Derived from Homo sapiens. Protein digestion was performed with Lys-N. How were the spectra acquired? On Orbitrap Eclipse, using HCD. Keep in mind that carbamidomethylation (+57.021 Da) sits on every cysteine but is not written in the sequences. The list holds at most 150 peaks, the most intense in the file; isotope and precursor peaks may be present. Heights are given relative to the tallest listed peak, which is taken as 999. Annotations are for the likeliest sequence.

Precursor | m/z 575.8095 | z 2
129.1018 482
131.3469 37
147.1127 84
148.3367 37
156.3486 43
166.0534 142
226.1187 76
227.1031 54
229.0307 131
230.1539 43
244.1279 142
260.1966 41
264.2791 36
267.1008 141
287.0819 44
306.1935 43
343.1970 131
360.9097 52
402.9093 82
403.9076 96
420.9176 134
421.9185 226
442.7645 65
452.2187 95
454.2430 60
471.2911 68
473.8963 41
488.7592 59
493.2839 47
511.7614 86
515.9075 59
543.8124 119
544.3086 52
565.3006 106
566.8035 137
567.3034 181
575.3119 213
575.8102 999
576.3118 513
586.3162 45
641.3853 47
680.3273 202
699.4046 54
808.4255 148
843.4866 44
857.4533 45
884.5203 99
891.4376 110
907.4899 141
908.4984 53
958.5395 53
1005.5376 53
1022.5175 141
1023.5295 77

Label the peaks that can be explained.
166.05 -> y1, 267.10 -> y2, 452.22 -> y4, 565.30 -> y5, 680.33 -> y6, 808.43 -> y7, 907.49 -> y8, 454.24 -> y8²⁺, 1022.52 -> y9, 511.76 -> y9²⁺, 244.13 -> b2, 343.20 -> b3, 471.29 -> b4, 586.32 -> b5, 699.40 -> b6, 884.52 -> b8, 442.76 -> b8²⁺, 493.28 -> b9²⁺, 843.49 -> y8-CH4SO, 226.12 -> b2-H2O, 227.10 -> b2-NH3, 543.81 -> parent-CH4SO²⁺, 566.80 -> parent-H2O²⁺, 567.30 -> parent-NH3²⁺, 575.81 -> parent²⁺, 576.31 -> parent²⁺ M+1, 908.50 -> y8 M+1, 1023.53 -> y9 M+1

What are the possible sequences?
  KDVKDLGKTM[Oxidation] - very high

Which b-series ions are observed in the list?
b2, b3, b4, b5, b6, b8 and b9.